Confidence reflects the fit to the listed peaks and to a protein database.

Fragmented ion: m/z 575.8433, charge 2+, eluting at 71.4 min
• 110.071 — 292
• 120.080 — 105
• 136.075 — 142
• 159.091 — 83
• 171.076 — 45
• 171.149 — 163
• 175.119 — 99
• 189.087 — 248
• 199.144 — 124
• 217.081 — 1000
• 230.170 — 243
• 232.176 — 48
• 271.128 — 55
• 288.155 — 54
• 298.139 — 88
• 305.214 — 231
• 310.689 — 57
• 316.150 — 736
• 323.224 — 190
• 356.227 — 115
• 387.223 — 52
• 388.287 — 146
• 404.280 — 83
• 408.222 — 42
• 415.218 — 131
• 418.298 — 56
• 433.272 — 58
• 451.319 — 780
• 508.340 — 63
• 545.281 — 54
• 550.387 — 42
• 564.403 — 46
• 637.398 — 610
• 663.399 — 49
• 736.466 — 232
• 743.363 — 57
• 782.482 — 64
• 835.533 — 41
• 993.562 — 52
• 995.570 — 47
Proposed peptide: SEVVVWK[TMTpro]
Reliability: 98%
Mods: a TMTpro tag on K7; Monoisotopic mass: 1149.6718 Da; Precursor error: +0.2 ppm; Bond coverage: 5 of 6; From protein: Sulfhydryl oxidase 2 (Qsox2, Q3TMX7); Observed mass: 1149.672 Da; Order not fixed by the main ion series: S1-E2
Identified fragments: Imm-W (159.091); internal VV-CO (171.149); a2 (189.087); internal VV (199.144); b2 (217.081); a3 (288.155); b3-H2O (298.139); whole tag (305.214); b3 (316.150); a4 (387.223); b4 (415.218); y1 (451.319); y2 (637.398); y3 (736.466); y4 (835.533)

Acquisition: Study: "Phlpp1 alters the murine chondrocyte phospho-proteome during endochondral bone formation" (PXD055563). The sample analysed here came from Mus musculus. Recorded for this sample: material: chondrocytes; extract: total protein (unenriched); fraction: 11. The digesting enzyme was trypsin. These spectra were measured on Orbitrap Fusion Lumos.